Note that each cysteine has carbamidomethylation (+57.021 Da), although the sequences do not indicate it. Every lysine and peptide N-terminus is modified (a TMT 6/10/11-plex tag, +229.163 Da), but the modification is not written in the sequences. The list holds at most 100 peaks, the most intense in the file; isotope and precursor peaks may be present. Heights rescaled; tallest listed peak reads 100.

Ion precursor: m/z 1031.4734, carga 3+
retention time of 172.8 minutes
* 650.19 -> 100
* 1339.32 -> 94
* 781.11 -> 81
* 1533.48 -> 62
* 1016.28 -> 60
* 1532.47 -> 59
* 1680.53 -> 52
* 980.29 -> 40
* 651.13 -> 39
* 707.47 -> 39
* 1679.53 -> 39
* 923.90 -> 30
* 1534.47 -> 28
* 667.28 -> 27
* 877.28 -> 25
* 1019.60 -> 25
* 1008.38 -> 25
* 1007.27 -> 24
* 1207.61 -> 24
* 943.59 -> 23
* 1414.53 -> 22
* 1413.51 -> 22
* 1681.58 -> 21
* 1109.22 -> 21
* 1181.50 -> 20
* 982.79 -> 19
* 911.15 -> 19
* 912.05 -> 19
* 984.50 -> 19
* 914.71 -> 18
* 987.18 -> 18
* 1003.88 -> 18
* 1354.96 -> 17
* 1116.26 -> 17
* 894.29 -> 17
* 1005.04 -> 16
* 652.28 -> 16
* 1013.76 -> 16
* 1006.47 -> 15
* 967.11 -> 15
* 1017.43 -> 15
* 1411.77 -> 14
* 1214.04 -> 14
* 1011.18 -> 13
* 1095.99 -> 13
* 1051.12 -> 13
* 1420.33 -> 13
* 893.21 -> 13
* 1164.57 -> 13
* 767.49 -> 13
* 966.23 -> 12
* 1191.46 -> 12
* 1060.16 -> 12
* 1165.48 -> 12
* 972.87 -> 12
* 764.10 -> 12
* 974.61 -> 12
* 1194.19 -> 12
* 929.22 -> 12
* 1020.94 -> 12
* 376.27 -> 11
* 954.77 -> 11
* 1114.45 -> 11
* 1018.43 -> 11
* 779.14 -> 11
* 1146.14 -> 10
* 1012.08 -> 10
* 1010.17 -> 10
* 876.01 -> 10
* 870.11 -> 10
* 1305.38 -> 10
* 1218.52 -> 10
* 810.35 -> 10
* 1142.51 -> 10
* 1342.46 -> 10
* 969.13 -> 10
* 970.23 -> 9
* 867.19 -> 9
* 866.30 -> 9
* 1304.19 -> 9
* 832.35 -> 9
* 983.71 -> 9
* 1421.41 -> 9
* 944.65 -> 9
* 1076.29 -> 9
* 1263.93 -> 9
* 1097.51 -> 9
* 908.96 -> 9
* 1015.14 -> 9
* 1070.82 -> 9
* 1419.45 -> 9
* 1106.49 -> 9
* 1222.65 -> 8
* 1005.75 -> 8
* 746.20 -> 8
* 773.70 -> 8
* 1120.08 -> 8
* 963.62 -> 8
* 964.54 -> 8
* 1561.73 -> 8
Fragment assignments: 650.19 [y6] | 781.11 [y14²⁺] | 1533.48 [b11 M+1] | 1532.47 [b11] | 651.13 [y6 M+1] | 707.47 [y13²⁺] | 1679.53 [b12] | 1414.53 [y13 M+1] | 1413.51 [y13] | 1114.45 [y10] | 779.14 [y7] | 866.30 [y8] | 1419.45 [b10]
Rank 1: TS[Phospho]FDQDSDVDIFPSDFTSEPPALPR
Match probability: 45%
Other contenders: TSFDQDS[Phospho]DVDIFPSDFTSEPPALPR, 35%; T[Phospho]SFDQDSDVDIFPSDFTSEPPALPR, 5%
The peaks do not settle the modification site.
Species: Mus musculus | Measured neutral mass: 3091.398 Da

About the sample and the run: organism=Mus musculus. Recorded for this sample: strain: Collaborative Cross strains (mixed in multiplex); material: liver; treatment: fasted 6 hours; extract: Fe-NTA phosphopeptide enrichment; multiplexed samples: male and female mice of 58 Collaborative Cross strains plus pooled reference. Proteins were subjected to digestion with trypsin. Fragmentation technique: CID. Fragment masses are of low resolution, good to about 0.5 m/z.